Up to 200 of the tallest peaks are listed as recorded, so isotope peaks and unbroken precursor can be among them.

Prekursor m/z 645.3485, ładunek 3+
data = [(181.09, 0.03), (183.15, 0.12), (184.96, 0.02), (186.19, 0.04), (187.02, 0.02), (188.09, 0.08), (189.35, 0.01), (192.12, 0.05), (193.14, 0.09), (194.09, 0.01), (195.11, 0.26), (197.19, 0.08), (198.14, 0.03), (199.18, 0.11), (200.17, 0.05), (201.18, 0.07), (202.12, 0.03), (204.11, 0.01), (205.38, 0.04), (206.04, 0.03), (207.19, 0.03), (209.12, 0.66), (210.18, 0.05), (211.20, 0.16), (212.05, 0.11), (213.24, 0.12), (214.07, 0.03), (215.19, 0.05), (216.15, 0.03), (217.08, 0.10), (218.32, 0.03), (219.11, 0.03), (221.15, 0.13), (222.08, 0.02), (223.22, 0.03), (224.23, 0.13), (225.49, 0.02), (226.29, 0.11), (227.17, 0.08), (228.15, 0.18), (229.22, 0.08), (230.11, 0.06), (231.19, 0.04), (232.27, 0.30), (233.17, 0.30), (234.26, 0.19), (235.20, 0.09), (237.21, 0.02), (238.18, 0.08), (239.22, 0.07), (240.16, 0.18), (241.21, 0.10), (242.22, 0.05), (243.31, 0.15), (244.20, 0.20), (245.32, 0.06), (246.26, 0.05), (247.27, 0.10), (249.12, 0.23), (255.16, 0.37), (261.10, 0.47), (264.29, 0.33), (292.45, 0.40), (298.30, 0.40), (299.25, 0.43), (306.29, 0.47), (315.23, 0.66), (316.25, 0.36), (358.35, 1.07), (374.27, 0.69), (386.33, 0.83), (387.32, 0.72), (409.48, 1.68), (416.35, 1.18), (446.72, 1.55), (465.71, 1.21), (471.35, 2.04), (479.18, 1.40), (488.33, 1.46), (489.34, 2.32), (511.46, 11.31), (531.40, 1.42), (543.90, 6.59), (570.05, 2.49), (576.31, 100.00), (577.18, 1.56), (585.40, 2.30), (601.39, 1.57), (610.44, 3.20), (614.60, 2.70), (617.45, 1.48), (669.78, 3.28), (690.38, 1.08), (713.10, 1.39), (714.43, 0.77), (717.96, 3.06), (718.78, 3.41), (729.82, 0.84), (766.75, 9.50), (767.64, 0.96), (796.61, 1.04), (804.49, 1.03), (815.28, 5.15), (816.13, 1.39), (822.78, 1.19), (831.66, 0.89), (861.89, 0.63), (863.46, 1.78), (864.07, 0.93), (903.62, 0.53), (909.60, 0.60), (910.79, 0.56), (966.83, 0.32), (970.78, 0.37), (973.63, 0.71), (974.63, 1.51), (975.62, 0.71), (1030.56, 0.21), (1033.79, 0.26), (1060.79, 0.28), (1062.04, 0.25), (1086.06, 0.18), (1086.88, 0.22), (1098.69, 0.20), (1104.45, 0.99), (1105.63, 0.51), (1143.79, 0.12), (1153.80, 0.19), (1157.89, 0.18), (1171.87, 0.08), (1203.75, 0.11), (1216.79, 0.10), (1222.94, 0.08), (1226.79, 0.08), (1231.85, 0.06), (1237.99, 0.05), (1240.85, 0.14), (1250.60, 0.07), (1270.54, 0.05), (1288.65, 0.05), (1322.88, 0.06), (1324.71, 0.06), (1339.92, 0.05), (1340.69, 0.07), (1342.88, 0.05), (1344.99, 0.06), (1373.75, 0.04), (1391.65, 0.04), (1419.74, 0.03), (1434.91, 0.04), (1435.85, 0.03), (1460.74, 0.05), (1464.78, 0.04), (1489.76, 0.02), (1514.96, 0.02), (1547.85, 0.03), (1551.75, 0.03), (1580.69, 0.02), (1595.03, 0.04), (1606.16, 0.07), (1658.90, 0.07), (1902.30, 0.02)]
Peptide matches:
1) [Gln->pyro-Glu]-QPPPPPPPPHLSLHPSAGK - probable
Modified residues: cyclisation to pyroglutamate on the N-terminus
Chemical formula: C91H136N24O23
Precursor mass error: +1.4 ppm
Bond coverage: 5 of 18
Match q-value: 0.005
Organism: Homo sapiens
Neutral mass: 1933.024 Da
Annotated peaks:
| m/z | ion |
|---|---|
| 511.46 | y15+++ |
| 543.90 | y16+++ |
| 570.05 | b11++ |
| 576.31 | y17+++ |
| 717.96 | y14++ |
| 766.75 | y15++ |
| 815.28 | y16++ |

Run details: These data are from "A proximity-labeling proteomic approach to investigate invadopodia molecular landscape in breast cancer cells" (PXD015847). Derived from Homo sapiens. The sample: strain: MDA-MB-231; material: cells; extract: avidin pulldown of biotinylated proteins. enzyme=trypsin. What were the spectra measured on? LTQ Orbitrap Velos. MS2 resolution: low (0.5 m/z tolerance).